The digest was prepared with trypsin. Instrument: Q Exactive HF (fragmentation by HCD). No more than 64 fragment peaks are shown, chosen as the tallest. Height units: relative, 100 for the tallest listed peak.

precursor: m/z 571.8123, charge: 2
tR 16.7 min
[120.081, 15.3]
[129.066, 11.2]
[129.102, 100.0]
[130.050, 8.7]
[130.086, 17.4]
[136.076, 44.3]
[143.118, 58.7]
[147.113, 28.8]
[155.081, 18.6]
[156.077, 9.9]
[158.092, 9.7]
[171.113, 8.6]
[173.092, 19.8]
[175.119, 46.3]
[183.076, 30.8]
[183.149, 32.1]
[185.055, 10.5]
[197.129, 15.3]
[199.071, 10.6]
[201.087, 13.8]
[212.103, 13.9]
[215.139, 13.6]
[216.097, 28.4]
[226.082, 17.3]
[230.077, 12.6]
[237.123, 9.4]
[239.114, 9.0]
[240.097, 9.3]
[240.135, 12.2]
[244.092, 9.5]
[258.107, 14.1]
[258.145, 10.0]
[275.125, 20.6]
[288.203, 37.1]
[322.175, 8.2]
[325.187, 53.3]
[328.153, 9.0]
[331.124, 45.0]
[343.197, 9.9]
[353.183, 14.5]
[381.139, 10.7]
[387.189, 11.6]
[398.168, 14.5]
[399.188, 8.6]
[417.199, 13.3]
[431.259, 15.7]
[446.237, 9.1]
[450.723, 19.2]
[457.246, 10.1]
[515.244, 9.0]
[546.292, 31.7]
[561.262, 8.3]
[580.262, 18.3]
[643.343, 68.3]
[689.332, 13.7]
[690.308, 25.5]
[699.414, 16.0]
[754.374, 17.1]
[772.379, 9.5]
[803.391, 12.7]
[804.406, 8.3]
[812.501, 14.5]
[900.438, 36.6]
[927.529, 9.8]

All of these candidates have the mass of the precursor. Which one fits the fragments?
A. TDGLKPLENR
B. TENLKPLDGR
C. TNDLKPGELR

C fits best.

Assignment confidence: 0.99
Annotation: y1-NH3 at 158.09 | y1 at 175.12 | b2-NH3 at 199.07 | b2 at 216.10 | y2 at 288.20 | b3 at 331.12 | y4-NH3 at 457.25 | y6 at 699.41 | y7 at 812.50 | y8 at 927.53